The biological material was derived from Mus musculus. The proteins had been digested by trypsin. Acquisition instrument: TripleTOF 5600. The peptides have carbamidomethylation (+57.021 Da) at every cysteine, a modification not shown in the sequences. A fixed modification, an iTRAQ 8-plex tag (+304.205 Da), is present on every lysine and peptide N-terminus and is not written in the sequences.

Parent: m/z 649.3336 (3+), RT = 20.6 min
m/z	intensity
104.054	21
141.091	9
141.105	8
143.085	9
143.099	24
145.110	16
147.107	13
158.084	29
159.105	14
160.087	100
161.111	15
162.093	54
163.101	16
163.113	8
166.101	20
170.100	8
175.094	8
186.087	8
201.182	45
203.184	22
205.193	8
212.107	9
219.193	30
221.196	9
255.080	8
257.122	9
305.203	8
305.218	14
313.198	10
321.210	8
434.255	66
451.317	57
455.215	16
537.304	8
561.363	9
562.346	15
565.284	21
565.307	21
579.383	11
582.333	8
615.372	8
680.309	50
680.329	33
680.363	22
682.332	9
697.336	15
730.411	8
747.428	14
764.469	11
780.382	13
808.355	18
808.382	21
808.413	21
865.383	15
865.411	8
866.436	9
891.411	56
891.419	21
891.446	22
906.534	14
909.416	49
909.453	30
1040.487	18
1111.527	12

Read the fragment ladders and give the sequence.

The uncharged mass of the precursor at m/z 649.3336 (3+) is 1944.979 Da.

The y ions, taken from the C-terminus, build up from water plus a proton (19.018):
y1 451.317: +432.299 = K(+304.21)
y2 579.383: +128.066 = Q
y4 764.469: +185.086 = perhaps A + N, or G + Q (order unknown)
y6 906.534: +142.065 = perhaps A + A
Final y -> MH+: 1039.45 = unidentified residues

b series, read from the N-terminus, beginning at a proton (1.007):
b1 434.255: +433.248 = E with the terminal +304.21
b2 565.307: +131.052 = M
b3 680.329: +115.022 = D
b4 808.382: +128.053 = Q
b5 909.416: +101.034 = T

Between the cleavages of b 909.416 and y 906.534, by the precursor mass: 131.04 = M

Combined: EMDQTM{142.065}{185.086}QK. These steps give only the mass of each gap.

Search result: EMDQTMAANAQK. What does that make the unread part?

Gap 142.065 -> AA (142.074)
Gap 185.086 -> NA (185.080)
The whole peptide comes to 1944.986 Da, against 1944.979 measured.

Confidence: confident, 99%
Fragment annotation:
434.255	b1+
451.317	y1+
909.416	b5+
680.329	b3+
565.307	b2+
808.382	b4+
891.419	b5-H2O+
104.054	imm M
1040.487	b6+
562.346	y2-NH3+
747.428	y4-NH3+
305.218	whole tag
906.534	y6+
1111.527	b7+
579.383	y2+
764.469	y4+
537.304	a2+